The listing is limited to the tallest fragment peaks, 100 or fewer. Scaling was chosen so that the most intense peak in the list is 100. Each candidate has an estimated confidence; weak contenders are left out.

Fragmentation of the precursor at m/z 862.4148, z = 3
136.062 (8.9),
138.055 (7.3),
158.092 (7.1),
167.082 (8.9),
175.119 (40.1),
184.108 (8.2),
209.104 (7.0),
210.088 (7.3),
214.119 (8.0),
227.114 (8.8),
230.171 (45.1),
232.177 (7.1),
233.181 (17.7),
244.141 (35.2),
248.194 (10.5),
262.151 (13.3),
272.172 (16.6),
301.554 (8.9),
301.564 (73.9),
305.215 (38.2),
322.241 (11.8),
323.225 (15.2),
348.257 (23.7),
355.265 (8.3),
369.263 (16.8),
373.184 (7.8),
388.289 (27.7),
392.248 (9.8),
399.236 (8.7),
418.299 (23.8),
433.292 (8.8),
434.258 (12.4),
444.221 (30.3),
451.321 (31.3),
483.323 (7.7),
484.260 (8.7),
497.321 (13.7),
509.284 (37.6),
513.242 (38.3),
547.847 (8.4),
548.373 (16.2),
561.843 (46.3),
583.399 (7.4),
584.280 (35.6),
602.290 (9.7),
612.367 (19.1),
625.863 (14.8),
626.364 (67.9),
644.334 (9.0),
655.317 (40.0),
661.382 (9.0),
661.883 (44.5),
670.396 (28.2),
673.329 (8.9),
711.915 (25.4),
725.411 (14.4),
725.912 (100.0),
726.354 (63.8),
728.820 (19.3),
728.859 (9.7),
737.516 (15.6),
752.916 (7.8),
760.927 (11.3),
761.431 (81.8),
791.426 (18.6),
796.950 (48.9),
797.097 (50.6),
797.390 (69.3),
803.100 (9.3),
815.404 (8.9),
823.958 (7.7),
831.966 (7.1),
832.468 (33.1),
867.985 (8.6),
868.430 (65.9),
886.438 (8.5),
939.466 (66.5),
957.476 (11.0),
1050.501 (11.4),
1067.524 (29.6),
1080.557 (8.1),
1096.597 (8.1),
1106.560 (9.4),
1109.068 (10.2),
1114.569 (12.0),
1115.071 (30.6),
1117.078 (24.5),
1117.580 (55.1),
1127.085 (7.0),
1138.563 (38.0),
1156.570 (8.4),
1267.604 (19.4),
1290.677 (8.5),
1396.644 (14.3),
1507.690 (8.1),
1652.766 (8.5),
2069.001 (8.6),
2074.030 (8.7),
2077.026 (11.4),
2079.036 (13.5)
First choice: (+304.21)-K(+304.21)QQEEAQAAAAAAS(+79.97)AES(+79.97)R
Assignment confidence: 99%
PTMs: a TMTpro tag on the N-terminus, a TMTpro tag on K1, phosphorylation on S14 and phosphorylation on S17
Chemical formula: C88[13C]14H173N27[15N]4O42P2
Calculated mass: 2584.2181 Da
Mass error: +1.7 ppm
Intensity explained: 30%
Backbone bonds with an ion: 12 of 17
Source protein: Sodium channel protein type 2 subunit alpha (Scn2a, B1AWN6)
Position in protein: 455-472
Taxon: Mus musculus
Order not shown by the fragments: A12-S17
Peak assignments:
ion	m/z
y1-NH3	158.092
y1	175.119
AAA internal	214.119
y2-H3PO4	244.141
tag ion	305.215
b1++	369.263
y3-H3PO4	373.184
b2++	433.292
y4-H3PO4	444.221
b3++	497.321
b4++	561.843
b5++	626.364
b6++	661.883
b7++	725.912
b1	737.516
b8-NH3++	752.916
b8++	761.431
b9++	796.950
b10-NH3++	823.958
b10++	832.468
b11++	867.985

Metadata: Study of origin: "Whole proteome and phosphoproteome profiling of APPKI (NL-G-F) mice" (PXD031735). Organism of origin: Mus musculus. Experimental condition: material: brain. The protein sample was treated with trypsin for digestion. Instrument: Q Exactive HF; fragmentation: HCD.